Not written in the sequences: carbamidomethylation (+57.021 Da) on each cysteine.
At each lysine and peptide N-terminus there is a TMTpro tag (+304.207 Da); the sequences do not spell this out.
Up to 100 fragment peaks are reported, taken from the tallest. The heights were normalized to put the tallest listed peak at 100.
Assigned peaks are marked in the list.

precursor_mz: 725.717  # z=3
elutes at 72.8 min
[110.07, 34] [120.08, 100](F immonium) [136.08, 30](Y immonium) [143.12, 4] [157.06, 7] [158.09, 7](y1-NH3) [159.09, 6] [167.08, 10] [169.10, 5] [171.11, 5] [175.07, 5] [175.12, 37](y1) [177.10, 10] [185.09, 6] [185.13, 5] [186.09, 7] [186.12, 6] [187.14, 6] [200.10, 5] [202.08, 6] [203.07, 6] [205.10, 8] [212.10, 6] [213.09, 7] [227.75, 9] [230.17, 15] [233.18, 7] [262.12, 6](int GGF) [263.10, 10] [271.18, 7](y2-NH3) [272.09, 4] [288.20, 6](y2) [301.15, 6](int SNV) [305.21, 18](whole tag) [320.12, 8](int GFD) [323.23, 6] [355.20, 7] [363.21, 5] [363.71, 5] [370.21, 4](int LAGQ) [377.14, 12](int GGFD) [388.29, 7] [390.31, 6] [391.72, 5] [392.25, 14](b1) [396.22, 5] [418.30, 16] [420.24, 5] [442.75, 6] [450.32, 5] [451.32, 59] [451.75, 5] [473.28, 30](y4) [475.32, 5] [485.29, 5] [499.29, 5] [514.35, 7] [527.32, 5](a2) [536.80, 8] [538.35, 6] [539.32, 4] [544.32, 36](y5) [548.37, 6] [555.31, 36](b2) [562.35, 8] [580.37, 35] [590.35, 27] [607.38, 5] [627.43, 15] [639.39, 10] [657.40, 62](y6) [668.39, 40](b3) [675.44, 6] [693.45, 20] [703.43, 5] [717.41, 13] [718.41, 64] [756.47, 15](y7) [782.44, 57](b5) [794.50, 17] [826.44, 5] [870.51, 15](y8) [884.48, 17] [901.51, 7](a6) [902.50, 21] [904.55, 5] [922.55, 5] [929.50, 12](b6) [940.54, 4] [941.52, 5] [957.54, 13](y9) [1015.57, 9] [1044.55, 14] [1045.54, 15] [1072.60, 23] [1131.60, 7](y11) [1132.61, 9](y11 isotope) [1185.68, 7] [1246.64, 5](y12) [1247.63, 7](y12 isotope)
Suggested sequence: SYLGGFDSSSNVLAGQLR
Estimated confidence: 99%
Chemical formula: C89[13C]7H152N24[15N]2O31 | Share of listed intensity explained: 45% | Bonds covered: 14 of 17 | Source protein: Nicotinate phosphoribosyltransferase (NAPRT, Q6XQN6) | Taxon: Homo sapiens | Neutral mass: 2174.129 Da | Cleavage: one end was not made by the enzyme | Order not shown by the fragments: G15-Q16

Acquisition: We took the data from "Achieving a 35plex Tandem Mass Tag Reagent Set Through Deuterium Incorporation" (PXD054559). Organism(s): Homo sapiens. Conditions of this sample: material: cells. The digesting enzyme was trypsin. Precursors were fragmented using HCD.